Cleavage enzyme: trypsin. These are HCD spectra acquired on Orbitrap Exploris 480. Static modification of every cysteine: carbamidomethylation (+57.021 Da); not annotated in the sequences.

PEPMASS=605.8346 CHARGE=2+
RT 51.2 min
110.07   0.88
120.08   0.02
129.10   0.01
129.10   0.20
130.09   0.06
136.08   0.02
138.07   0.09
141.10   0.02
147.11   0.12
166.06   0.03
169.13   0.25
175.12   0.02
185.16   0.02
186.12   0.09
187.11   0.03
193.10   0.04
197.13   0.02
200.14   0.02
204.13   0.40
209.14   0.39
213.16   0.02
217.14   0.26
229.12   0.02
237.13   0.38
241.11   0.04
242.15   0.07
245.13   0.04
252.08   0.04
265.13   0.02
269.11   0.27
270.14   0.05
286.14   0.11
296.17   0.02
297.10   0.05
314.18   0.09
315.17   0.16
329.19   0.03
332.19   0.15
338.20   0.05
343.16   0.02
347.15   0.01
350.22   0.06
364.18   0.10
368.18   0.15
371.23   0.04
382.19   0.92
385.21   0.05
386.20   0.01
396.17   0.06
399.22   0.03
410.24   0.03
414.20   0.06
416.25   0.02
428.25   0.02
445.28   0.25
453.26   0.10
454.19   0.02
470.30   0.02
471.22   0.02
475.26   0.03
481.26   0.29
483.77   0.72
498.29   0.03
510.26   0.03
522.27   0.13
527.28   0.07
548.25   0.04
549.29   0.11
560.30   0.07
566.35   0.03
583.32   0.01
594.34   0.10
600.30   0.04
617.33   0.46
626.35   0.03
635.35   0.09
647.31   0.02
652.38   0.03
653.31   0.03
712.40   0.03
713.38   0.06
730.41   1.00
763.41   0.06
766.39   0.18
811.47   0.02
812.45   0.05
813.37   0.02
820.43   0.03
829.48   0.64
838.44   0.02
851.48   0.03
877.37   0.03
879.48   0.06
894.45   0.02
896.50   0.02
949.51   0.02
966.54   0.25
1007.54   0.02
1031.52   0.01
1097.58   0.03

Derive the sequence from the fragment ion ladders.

The precursor, m/z 605.8346 with charge state 2+, has neutral mass 1209.655 Da.

y ladder (C-terminus first), start = water + proton (19.018):
y1 147.11: +128.09 = K
y2 204.13: +57.02 = G
y3 332.19: +128.06 = Q
y4 445.28: +113.09 = L/I
y5 560.30: +115.02 = D
y6 617.33: +57.03 = G
y7 730.41: +113.08 = L/I
y8 829.48: +99.07 = V
y9 966.54: +137.06 = H
y10 1097.58: +131.04 = M
From the end of the y ladder to the whole peptide (MH+): 113.08 = L/I

Here is the b series, read from the N-terminus and starting from a proton (1.007):
b2 245.13: +244.12 = a gap that could be F + P, or L/I + M
b3 382.19: +137.06 = H
b4 481.26: +99.07 = V
b5 594.34: +113.08 = L/I
b7 766.39: +172.05 = a gap that could be D + G
b8 879.48: +113.09 = L/I
b9 1007.54: +128.06 = Q
Last b -> MH+ - H2O (whole peptide): 185.11 = a gap that could be G + K

The spectrum matches IMHVIGDLQGK, whose calculated mass is 1209.654 Da. The steps do not tell L from I, so the letters chosen there are not shown by the ladders.

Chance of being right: 0.99
Peak annotations: 110.07: H immonium, 129.10: y1-18, 130.09: y1-17, 147.11: y1, 185.16: internal VI-28, 186.12: y2-18, 187.11: y2-17, 204.13: y2, 209.14: internal HV-28, 213.16: internal VI, 217.14: a2, 229.12: internal DL, 237.13: internal HV, 241.11: internal MH-28, 242.15: internal LQ, 245.13: b2, 269.11: internal MH, 286.14: internal IGD, 314.18: y3-18, 315.17: y3-17, 332.19: y3, 350.22: internal HVI, 364.18: b3-18, 368.18: internal MHV, 382.19: b3, 385.21: internal VIGD, 399.22: internal IGDL, 414.20: internal GDLQ, 428.25: y4-17, 445.28: y4, 453.26: a4, 475.26: y9-17^2, 481.26: b4, 483.77: y9^2, 549.29: y10^2, 560.30: y5, 566.35: a5, 594.34: b5, 600.30: y6-17, 617.33: y6, 712.40: y7-18, 713.38: y7-17, 730.41: y7, 766.39: b7, 811.47: y8-18, 812.45: y8-17, 829.48: y8, 851.48: a8, 879.48: b8, 949.51: y9-17, 966.54: y9, 1007.54: b9, 1097.58: y10